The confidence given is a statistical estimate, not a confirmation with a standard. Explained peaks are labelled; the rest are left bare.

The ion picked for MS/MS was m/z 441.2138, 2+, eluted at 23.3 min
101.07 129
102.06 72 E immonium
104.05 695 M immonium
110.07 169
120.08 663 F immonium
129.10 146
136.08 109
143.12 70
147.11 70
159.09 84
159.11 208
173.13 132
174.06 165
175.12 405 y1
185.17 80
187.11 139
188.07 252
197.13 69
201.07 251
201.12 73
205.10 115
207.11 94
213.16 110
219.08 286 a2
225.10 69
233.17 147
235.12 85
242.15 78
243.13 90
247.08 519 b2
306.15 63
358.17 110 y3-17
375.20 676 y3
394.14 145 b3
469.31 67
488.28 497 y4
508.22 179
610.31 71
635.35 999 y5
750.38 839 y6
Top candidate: MDFIAER
Certainty: 0.98
Mods: none
Calculated monoisotopic mass: 880.4113 Da
Intensity explained: 64%
Cleavages seen: 5 of 6
Measured neutral mass: 880.413 Da

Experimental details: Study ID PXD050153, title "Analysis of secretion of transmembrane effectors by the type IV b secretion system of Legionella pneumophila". Organism of origin: Legionella pneumophila. Protein digestion was performed with trypsin. MS2 spectra: HCD, acquired on Q Exactive.